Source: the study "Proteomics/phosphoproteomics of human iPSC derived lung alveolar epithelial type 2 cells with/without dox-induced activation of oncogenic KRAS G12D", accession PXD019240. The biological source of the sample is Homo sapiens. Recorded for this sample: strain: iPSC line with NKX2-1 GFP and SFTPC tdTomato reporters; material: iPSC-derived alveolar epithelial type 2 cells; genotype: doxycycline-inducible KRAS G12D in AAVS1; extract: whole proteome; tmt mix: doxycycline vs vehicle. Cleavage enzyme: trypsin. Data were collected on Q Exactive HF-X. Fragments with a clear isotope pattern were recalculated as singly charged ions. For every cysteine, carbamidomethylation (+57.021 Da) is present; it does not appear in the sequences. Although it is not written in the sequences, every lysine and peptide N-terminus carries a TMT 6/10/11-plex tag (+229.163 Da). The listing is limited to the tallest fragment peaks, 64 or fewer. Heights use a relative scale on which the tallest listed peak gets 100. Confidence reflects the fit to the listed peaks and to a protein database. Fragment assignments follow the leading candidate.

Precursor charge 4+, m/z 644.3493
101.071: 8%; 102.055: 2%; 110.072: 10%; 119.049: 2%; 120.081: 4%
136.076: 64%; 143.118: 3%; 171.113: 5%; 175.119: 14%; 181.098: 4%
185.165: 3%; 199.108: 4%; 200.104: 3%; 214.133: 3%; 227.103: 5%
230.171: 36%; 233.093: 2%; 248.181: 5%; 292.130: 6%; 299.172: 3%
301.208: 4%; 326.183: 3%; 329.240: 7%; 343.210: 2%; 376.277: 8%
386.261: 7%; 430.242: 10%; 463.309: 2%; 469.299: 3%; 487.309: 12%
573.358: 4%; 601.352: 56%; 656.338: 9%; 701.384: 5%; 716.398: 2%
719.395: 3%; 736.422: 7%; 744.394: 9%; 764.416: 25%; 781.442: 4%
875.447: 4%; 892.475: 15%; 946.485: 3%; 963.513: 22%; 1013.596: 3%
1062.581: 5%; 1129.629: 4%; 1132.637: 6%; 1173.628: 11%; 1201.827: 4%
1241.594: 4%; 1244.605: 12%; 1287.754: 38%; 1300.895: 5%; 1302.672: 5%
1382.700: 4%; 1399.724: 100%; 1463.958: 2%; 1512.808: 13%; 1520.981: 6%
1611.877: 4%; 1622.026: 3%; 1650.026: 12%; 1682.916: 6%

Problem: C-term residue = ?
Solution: Arginine (R).

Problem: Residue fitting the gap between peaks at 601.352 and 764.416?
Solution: That is a gap of 163.064, so it matches tyrosine (Y) (residue mass 163.063).

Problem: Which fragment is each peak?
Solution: 175.119 -> y1 +R, 343.210 -> y3 +PA, 430.242 -> y4 +S, 656.338 -> y6 +PE, 1013.596 -> y7 +K, 1173.628 -> y8 +C, 1302.672 -> y9 +E, 1399.724 -> y10 +P, 1512.808 -> y11 +I, 1611.877 -> y12 +V, 1682.916 -> y13 +A, 329.240 -> b1 +V, 386.261 -> b2 +G, 487.309 -> b3 +T, 601.352 -> b4 +N, 764.416 -> b5 +Y, 892.475 -> b6 +Q, 963.513 -> b7 +A, 1062.581 -> b8 +V, 326.183 -> y3-NH3, 1382.700 -> y10-NH3, 469.299 -> b3-H2O, 875.447 -> b6-NH3, 946.485 -> b7-NH3, 573.358 -> a4, 736.422 -> a5, 143.118 -> int AV-CO, 171.113 -> int AV, 199.108 -> int PE-CO, 200.104 -> int QA, 227.103 -> int PE, 292.130 -> int YQ, 299.172 -> int QAV, 744.394 -> int PECK, 101.071 -> imm(Q), 102.055 -> imm(E), 136.076 -> imm(Y), 230.171 -> cleaved tag

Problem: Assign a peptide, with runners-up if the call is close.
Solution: VGTNYQAVIPECKPESPAR (99%)

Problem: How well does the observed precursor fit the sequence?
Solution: The theoretical m/z is 644.3492, which gives an error of +0.1 ppm.

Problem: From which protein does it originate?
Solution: REST corepressor 2 (RCOR2, Q8IZ40), residues 48 to 66.

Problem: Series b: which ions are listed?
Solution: b1, b2, b3, b4, b5, b6, b7 and b8.

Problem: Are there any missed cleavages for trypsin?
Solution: The peptide contains none.